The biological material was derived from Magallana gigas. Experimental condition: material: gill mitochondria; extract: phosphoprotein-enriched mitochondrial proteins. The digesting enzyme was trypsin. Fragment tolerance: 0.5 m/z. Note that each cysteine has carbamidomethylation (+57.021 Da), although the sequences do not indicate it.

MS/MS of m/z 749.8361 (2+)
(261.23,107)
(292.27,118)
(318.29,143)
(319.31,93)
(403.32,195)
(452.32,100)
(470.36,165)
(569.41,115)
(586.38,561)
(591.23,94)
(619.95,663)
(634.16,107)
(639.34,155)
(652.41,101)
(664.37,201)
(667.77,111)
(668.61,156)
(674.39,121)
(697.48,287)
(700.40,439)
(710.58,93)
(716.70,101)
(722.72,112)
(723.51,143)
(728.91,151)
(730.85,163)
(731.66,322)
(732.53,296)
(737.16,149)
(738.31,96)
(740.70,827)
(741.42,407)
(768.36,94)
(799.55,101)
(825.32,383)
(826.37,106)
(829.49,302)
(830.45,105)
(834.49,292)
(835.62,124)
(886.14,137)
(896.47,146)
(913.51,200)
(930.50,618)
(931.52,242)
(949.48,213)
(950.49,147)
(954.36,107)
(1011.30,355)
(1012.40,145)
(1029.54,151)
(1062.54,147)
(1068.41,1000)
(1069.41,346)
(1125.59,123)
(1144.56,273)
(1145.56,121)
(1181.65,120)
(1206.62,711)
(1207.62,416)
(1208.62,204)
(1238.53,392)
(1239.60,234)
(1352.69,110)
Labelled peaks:
* 639.34 = y(5)
* 768.36 = y(6) +E
* 825.32 = y(7) +G
* 954.36 = y(8) +E
* 1011.30 = y(9) +G
* 1068.41 = y(10) +G
* 591.23 = y(11)(2+) +I
* 1238.53 = y(12) +G
* 619.95 = y(12)(2+)
* 261.23 = b(2) +FL
* 318.29 = b(3) +G
* 674.39 = b(7)
* 1352.69 = b(13)
* 470.36 = b(5)-H2O
* 403.32 = a(4)
* 740.70 = prec-H2O(2+)
* 826.37 = y(7) iso1
* 1012.40 = y(9) iso1
* 1069.41 = y(10) iso1
* 1239.60 = y(12) iso1
Candidates, best first:
- FLGIGGEGECTCAK, 99%
Molecular formula: C62H99N17O22S2
Share of listed intensity explained: 38%
Bond coverage: 9 of 13
Order taken from the database: F1-L2, C10-A13